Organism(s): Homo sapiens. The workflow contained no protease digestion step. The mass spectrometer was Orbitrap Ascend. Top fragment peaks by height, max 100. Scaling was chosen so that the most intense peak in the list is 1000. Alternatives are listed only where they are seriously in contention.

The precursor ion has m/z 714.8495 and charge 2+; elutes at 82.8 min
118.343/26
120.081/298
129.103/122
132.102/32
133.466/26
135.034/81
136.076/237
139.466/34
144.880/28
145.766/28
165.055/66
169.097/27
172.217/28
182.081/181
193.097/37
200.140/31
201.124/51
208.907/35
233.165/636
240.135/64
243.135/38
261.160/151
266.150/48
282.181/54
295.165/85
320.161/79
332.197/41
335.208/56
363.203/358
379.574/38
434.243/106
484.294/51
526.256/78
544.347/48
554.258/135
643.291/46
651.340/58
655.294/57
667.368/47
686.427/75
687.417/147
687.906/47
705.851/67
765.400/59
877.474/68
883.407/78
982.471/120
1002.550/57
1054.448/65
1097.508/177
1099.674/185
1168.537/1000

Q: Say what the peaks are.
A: 182.081 = y1 +Y; 526.256 = y4 +SEK; 655.294 = y5 +E; 883.407 = y7 +DL; 982.471 = y8 +V; 1097.508 = y9 +D; 1168.537 = y10 +A; 261.160 = b2 +FI; 332.197 = b3 +A; 233.165 = a2; 705.851 = precursor-H2O²⁺; 243.135 = int(LE); 120.081 = imm(F); 136.076 = imm(Y)

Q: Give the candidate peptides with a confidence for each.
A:
#1 FIADVDLESEKY [99%]